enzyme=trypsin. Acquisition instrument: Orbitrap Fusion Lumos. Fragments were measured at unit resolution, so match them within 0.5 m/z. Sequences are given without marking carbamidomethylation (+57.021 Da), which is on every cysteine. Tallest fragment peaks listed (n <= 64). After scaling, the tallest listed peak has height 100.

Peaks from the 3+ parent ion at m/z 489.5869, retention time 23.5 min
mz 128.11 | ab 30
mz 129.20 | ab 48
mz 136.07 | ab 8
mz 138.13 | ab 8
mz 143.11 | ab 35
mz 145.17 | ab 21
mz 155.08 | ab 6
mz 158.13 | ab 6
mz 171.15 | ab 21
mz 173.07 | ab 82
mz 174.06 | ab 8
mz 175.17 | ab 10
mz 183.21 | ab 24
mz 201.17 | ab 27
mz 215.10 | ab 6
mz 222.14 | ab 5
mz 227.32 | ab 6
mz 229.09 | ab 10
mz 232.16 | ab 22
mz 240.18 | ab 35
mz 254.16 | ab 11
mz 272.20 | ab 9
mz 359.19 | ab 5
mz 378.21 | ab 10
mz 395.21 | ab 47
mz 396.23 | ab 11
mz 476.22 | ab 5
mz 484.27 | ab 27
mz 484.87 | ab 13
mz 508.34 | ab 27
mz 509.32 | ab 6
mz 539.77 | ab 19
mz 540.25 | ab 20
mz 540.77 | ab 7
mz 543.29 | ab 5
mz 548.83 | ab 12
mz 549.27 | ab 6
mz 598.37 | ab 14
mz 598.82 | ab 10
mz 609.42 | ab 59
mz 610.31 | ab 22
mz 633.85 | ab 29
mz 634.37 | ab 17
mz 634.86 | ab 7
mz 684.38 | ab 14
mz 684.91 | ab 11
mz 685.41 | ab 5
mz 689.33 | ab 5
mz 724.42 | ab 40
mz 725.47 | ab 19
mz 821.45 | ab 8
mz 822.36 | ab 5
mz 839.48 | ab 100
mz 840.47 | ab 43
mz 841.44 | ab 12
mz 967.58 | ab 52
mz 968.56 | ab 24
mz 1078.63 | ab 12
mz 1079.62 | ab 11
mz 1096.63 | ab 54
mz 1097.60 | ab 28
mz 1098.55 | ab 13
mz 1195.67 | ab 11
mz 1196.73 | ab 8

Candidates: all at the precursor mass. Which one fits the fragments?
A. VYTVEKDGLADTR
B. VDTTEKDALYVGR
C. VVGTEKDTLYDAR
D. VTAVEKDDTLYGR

Option D. The b and y ion matches total 3 for A, 5 for B, 3 for C and 18 for D.

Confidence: 0.99
Peaks accounted for:
* 136.07 = immonium Y
* 158.13 = y1-17
* 173.07 = a2
* 175.17 = y1
* 183.21 = b2-18
* 201.17 = b2
* 215.10 = y2-17
* 232.16 = y2
* 254.16 = b3-18
* 272.20 = b3
* 378.21 = y3-17
* 395.21 = y3
* 396.23 = y3+i
* 484.27 = y8^2
* 508.34 = y4
* 509.32 = y4+i
* 539.77 = y9-18^2
* 548.83 = y9^2
* 598.37 = y10^2
* 609.42 = y5
* 610.31 = y5+i
* 633.85 = y11^2
* 684.38 = y12^2
* 724.42 = y6
* 821.45 = y7-18
* 839.48 = y7
* 840.47 = y7+i
* 967.58 = y8
* 968.56 = y8+i
* 1096.63 = y9
* 1097.60 = y9+i
* 1195.67 = y10
* 1196.73 = y10+i